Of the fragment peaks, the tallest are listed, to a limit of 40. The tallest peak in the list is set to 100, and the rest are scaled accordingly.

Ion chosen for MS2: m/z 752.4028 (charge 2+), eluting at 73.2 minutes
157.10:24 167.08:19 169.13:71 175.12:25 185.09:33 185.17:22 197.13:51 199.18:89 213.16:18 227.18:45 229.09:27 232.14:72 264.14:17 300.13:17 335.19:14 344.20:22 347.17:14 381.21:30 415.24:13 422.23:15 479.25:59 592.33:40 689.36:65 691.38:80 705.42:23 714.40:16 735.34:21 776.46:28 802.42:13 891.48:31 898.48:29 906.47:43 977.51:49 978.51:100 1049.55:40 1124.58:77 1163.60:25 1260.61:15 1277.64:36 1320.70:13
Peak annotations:
* 199.18 = a2
* 227.18 = b2
* 229.09 = internal NN
* 335.19 = y3
* 422.23 = y4
* 479.25 = y5
* 592.33 = y6
* 705.42 = y7
* 776.46 = y8
* 891.48 = y9
* 978.51 = y10
* 1049.55 = y11
* 1163.60 = y12
* 1260.61 = y13-NH3
* 1277.64 = y13
Potential peptides:
* LLNNASDALLGSSTK - firm, 99%
Molecular formula: C63H110N18O24 | Error: -2.0 ppm | Matched intensity: 41% | Bond coverage: 11 of 14 | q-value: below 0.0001 | Neutral mass: 1502.791 Da | Order not shown by the fragments: S13-K15

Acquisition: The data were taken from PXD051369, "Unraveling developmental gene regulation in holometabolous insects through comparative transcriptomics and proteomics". Sample from Bombyx mori. Sample details: material: whole animal; time: pupa, day 3 post-pupation; stage: pupa. The digest was prepared with trypsin. Instrument and fragmentation method: Orbitrap Exploris 480, HCD.